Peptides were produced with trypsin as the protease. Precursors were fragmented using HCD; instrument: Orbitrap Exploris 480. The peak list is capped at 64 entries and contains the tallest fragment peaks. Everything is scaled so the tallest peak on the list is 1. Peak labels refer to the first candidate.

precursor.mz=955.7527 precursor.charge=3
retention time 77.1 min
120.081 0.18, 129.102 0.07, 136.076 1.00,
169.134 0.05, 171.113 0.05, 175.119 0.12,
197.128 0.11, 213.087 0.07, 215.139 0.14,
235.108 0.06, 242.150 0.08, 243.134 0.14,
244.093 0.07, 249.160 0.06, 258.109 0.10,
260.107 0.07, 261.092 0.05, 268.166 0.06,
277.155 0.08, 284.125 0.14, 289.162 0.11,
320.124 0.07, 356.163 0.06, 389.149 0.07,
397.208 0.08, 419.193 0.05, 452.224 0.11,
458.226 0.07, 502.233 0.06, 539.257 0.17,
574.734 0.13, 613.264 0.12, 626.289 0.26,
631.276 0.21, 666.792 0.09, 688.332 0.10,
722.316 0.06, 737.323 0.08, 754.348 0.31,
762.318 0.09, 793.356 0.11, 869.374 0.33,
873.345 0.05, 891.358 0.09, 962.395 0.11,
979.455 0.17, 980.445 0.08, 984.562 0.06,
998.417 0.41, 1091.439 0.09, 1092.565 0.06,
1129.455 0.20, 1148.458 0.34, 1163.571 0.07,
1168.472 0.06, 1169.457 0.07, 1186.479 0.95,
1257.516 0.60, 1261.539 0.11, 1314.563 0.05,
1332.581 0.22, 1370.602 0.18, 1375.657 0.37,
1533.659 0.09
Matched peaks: 175.119 (y1), 289.162 (y2), 452.224 (y3), 539.257 (y4), 626.289 (y5), 754.348 (y6), 869.374 (y7), 998.417 (y8), 1129.455 (y9), 1186.479 (y10), 1257.516 (y11), 1370.602 (y12), 1533.659 (y13), 243.134 (b2), 502.233 (b4), 631.276 (b5), 762.318 (b6), 891.358 (b7), 962.395 (b8), 1091.439 (b9), 1148.458 (b10), 1261.539 (b11), 1332.581 (b12), 737.323 (y6-NH3), 1168.472 (y10-H2O), 1169.457 (y10-NH3), 356.163 (b3-H2O), 613.264 (b5-H2O), 873.345 (b7-H2O), 1314.563 (b12-H2O), 215.139 (a2), 171.113 (int. GL), 235.108 (int. AY), 242.150 (int. GLA), 244.093 (int. DQ), 249.160 (int. YL-CO), 258.109 (int. QE), 260.107 (int. MQ), 261.092 (int. EM), 277.155 (int. YL), 389.149 (int. MQE), 136.076 (immonium Y)
Likeliest peptide: ELMQEMEAEGLAYLAGMEDQSSYNR
Probability correct: 99%
Mods: none
Molecular formula: C119H185N31O45S3
Monoisotopic mass: 2864.2303 Da
Mass error: +2.1 ppm
Share of listed intensity explained: 77%
Order taken from the database: E1-L2, M3-Q4